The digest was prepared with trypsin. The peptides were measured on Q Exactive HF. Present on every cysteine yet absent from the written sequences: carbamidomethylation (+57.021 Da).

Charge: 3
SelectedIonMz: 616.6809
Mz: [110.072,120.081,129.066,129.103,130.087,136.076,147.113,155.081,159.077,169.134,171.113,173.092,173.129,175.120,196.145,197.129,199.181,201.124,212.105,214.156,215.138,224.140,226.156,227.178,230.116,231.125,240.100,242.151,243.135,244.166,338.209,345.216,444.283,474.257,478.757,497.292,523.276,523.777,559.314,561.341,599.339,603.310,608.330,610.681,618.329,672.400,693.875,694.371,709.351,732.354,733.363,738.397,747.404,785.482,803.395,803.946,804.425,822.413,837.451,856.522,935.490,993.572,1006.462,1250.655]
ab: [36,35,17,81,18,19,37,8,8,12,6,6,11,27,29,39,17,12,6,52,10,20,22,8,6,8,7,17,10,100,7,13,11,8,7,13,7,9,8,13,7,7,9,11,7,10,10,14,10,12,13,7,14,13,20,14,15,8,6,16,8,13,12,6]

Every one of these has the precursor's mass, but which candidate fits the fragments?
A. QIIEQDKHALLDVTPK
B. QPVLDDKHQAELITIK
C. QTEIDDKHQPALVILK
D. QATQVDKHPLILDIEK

Which one? A, QIIEQDKHALLDVTPK. Looking at matched b and y ions, we get 14 for A, 1 for B, 2 for C and 1 for D.

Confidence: 99%
Annotation:
110.072: immonium H
129.103: y1-18
130.087: y1-17
147.113: y1
173.129: internal-VT-28
199.181: internal-II-28
201.124: internal-VT
214.156: a2
224.140: b2-18
226.156: y2-18
227.178: internal-II
242.151: b2
243.135: internal-IE
244.166: y2
338.209: b3-17
345.216: y3
444.283: y4
497.292: y9^2+
523.276: b9-18^2+
523.777: b9-17^2+
559.314: y5
561.341: y10^2+
610.681: parent-18^3+
672.400: y6
693.875: b12-18^2+
694.371: b12-17^2+
709.351: b6-18
738.397: y13-18^2+
747.404: y13^2+
785.482: y7
803.946: y14^2+
837.451: b7-18
856.522: y8
993.572: y9